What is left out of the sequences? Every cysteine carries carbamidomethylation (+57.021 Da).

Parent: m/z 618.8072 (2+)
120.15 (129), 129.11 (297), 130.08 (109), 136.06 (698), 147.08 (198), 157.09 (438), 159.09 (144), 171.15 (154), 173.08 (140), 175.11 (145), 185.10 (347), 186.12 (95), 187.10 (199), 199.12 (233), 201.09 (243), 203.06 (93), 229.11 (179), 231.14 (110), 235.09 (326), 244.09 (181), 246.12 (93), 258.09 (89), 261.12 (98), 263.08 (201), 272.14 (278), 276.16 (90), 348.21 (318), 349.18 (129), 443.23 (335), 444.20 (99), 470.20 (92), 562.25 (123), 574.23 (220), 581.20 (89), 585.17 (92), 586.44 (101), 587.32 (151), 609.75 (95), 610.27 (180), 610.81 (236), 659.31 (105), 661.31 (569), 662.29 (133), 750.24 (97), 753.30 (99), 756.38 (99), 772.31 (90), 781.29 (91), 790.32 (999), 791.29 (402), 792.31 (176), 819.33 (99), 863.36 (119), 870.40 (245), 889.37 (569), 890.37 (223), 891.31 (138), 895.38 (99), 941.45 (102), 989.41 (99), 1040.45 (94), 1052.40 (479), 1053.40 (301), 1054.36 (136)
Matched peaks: 175.11: y1 +R | 272.14: y2 +P | 443.23: y4 +GN | 574.23: y5 +M | 661.31: y6 +S | 790.32: y7 +E | 889.37: y8 +V | 1052.40: y9 +Y | 185.10: b2 +AI | 348.21: b3 +Y | 772.31: y7-H2O | 157.09: a2 or y1-H2O | 609.75: prec-H2O²⁺ | 136.06: Imm-Y | 444.20: y4 13C | 662.29: y6 13C | 791.29: y7 13C | 890.37: y8 13C | 1053.40: y9 13C
Candidate: AIYVESMGNPR - 99%
PTMs: none; Theoretical neutral mass: 1235.5969 Da; Mass error: +2.4 ppm; Explained intensity: 51%; Backbone bonds with an ion: 8 of 10; Precursor neutral mass: 1235.600 Da; Residues whose order the peaks leave open: A1-I2, G8-N9

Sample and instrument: 100–120 l seawater filtered on 3 µm and 0.2 µm filters; SDS/HEPES extraction, magnetic bead (SP3) cleanup, trypsin digestion; C18 nanoLC, 100-min gradient, Orbitrap Fusion DDA with ion-trap MS/MS; label-free spectral counting. The sample: organism: marine plankton community; material: filtered near-surface seawater particles. Digestion was done with trypsin. Instrument | Orbitrap Fusion. MS2 resolution: low (0.5 m/z tolerance).